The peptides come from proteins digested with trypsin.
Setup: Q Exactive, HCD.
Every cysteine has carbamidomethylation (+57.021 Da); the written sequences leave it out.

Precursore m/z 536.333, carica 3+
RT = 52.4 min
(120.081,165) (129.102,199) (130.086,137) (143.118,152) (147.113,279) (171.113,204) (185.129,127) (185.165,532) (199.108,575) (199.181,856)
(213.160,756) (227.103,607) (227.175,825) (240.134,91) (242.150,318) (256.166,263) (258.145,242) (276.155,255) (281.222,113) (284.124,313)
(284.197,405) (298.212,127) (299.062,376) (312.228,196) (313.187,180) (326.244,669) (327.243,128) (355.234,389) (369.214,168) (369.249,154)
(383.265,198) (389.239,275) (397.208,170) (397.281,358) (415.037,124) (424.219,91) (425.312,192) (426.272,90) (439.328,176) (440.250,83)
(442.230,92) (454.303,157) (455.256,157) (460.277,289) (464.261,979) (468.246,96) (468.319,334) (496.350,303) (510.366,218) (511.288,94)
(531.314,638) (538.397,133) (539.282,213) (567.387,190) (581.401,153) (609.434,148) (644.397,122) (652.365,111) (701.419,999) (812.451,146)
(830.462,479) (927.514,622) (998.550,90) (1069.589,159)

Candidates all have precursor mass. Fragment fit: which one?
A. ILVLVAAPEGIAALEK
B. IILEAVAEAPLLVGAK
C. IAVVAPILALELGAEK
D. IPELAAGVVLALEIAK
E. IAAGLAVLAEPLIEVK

Option A, ILVLVAAPEGIAALEK.

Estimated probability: 99%
Fragment ions: 129.10 y1-18, 130.09 y1-17, 143.12 int VA-28, 147.11 y1, 171.11 int VA, 185.13 int IA, 185.17 int LV-28, 199.11 int PE-28, 199.18 a2, 213.16 int LV, 227.10 int PE, 227.18 b2, 240.13 int AAP, 242.15 int VAA, 256.17 int IAA, 258.15 y2-18, 276.16 y2, 284.12 int PEG, 284.20 int LVA, 312.23 int VLV, 313.19 int GIAA, 326.24 b3, 355.23 int LVAA, 369.25 int IAAL, 383.27 int VLVA, 389.24 y3, 397.21 int PEGI, 425.31 int LVLV, 439.33 b4, 455.26 y9-18^2+, 460.28 y4, 464.26 y9^2+, 468.25 int PEGIA, 531.31 y5, 538.40 b5, 539.28 int PEGIAA, 609.43 b6, 644.40 y6, 701.42 y7, 812.45 y8-18, 830.46 y8, 927.51 y9, 998.55 y10, 1069.59 y11